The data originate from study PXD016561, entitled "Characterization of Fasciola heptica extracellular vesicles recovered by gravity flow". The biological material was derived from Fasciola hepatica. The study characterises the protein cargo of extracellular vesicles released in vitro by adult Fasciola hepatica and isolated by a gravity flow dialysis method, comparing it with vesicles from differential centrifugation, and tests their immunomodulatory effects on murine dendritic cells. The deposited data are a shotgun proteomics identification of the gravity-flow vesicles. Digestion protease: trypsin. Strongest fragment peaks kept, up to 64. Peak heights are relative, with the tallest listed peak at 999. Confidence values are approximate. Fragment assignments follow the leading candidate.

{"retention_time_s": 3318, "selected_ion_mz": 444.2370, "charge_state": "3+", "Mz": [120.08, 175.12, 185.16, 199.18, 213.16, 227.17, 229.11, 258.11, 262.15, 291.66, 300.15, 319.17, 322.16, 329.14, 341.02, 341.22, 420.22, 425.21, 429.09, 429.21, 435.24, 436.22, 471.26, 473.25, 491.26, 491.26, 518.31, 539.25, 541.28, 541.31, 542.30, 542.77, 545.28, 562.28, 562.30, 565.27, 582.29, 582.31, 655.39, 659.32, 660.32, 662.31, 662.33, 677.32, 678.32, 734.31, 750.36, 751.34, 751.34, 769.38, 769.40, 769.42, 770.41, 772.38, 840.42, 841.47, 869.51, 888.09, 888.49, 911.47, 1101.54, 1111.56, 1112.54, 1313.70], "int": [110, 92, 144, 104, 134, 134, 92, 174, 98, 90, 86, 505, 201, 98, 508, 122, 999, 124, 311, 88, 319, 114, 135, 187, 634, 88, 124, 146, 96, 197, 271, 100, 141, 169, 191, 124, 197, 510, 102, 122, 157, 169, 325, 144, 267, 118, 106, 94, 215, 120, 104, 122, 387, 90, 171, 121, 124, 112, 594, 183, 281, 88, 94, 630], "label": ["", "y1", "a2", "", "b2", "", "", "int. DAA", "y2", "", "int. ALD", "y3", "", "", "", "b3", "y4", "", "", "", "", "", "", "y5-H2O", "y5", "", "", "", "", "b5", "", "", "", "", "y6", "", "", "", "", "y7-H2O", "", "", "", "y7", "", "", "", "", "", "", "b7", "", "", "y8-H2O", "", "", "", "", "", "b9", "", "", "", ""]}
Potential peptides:
- IVQEALDAATGSR [confident, 99%]
Formula: C55H95N17O21
Monoisotopic mass: 1329.6888 Da
Bond coverage: 10 of 12
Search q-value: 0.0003
Observed mass: 1329.689 Da
Order taken from the database: I1-V2, E4-A5